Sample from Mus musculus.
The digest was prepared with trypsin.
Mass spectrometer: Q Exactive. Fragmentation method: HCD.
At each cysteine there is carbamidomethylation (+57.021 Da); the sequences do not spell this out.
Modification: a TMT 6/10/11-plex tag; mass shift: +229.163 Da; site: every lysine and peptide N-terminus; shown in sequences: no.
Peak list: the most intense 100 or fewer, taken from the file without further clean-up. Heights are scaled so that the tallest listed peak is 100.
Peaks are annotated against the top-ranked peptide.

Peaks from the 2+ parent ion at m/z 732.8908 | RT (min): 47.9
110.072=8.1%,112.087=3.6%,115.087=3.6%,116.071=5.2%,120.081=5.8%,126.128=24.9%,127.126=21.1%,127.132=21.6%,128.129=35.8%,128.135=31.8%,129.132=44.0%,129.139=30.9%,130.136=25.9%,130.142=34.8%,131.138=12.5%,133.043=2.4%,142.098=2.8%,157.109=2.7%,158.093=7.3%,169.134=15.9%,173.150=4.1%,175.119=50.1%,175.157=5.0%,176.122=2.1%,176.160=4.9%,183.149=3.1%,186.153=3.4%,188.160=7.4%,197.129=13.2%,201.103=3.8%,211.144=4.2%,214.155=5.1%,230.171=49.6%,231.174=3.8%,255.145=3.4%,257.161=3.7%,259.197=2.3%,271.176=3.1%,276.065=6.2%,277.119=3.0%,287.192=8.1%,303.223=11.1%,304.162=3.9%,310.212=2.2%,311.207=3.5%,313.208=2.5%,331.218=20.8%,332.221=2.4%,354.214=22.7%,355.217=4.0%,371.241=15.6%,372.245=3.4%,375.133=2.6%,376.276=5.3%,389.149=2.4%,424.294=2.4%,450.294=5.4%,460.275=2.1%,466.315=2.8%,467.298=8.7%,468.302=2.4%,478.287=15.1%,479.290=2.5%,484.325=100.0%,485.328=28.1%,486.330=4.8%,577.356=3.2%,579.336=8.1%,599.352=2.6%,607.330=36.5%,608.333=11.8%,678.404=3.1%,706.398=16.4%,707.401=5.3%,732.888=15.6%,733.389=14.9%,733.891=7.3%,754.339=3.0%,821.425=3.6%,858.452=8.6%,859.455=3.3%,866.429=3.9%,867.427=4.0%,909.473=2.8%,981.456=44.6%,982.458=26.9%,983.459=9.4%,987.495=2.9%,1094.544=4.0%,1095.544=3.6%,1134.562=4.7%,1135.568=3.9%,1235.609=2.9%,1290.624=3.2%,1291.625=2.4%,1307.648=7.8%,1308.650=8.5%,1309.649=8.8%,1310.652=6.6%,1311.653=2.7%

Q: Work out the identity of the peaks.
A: R-NH3 immonium = 112.087 | F immonium = 120.081 | reporter = 126.128 | reporter = 127.126 | reporter = 127.132 | reporter = 128.129 | reporter = 128.135 | reporter = 129.132 | reporter = 129.139 | reporter = 130.136 | reporter = 130.142 | reporter = 131.138 | C(cam) immonium = 133.043 | y1-H2O = 157.109 | y1-NH3 = 158.093 | PV-CO internal = 169.134 | y1 = 175.119 | y1 isotope = 176.122 | LP-CO internal = 183.149 | PV internal = 197.129 | LP internal = 211.144 | whole tag = 230.171 | whole tag isotope = 231.174 | y2-NH3 = 257.161 | CD internal = 276.065 | FE internal = 277.119 | a1 = 303.223 | LPV internal = 310.212 | b1 = 331.218 | b1 isotope = 332.221 | y3-NH3 = 354.214 | y3-NH3 isotope = 355.217 | y3 = 371.241 | y3 isotope = 372.245 | VCD internal = 375.133 | EVC internal = 389.149 | a2 = 450.294 | b2-H2O = 460.275 | y4-H2O = 466.315 | y4-NH3 = 467.298 | y4-NH3 isotope = 468.302 | b2 = 478.287 | b2 isotope = 479.290 | y4 = 484.325 | y4 isotope = 485.328 | y4 2nd isotope = 486.330 | a3 = 579.336 | y5 = 599.352 | b3 = 607.330 | b3 isotope = 608.333 | a4 = 678.404 | b4 = 706.398 | b4 isotope = 707.401 | parent²⁺ = 732.888 | parent²⁺ isotope = 733.389 | parent²⁺ 2nd isotope = 733.891 | y7 = 858.452 | y7 isotope = 859.455 | b5 = 866.429 | b5 isotope = 867.427 | b6 = 981.456 | b6 isotope = 982.458 | b6 2nd isotope = 983.459 | y8 = 987.495 | b7 = 1094.544 | b7 isotope = 1095.544 | y9 = 1134.562 | y9 isotope = 1135.568

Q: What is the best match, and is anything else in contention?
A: TFEVCDLPVR (confidence 0.99)

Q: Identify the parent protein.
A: Coatomer subunit beta' (Copb2, O55029), residues 52 to 61.